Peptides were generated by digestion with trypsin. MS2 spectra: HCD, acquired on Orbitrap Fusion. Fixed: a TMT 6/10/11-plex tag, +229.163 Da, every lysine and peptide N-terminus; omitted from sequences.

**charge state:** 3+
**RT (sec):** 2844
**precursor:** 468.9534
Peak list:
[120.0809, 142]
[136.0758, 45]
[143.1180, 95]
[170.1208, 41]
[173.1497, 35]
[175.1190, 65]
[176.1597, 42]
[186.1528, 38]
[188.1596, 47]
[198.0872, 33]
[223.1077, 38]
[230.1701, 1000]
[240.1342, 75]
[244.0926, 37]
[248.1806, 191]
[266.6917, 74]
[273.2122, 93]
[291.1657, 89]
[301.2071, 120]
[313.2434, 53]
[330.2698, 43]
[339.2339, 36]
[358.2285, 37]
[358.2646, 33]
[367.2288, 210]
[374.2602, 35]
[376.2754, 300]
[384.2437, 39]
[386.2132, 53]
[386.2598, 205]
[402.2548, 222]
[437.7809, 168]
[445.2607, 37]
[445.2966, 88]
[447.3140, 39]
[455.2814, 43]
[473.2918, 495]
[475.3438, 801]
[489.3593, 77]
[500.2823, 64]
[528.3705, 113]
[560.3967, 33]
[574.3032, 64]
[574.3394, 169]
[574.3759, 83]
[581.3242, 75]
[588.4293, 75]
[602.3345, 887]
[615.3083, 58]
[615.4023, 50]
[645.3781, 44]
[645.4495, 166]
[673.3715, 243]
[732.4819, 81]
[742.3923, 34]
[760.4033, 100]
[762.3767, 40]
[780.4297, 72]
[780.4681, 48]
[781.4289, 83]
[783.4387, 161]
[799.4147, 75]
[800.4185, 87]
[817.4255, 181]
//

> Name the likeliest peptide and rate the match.
ATAEASGIKV
How sure: almost certain, 99%
Other possibilities: none

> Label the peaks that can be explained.
230.1701: whole tag; 273.2122: a1; 301.2071: b1; 358.2285: y5-NH3 2+; 374.2602: a2; 384.2437: b2-H2O; 402.2548: b2; 445.2966: a3; 455.2814: b3-H2O; 473.2918: b3; 475.3438: y2; 528.3705: int. GIK; 574.3394: a4; 588.4293: y3; 602.3345: b4; 615.4023: int. SGIK; 645.3781: a5; 645.4495: y4; 673.3715: b5; 732.4819: y5; 742.3923: b6-H2O; 760.4033: b6; 799.4147: b7-H2O; 817.4255: b7

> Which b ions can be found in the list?
b1, b2, b3, b4, b5, b6 and b7.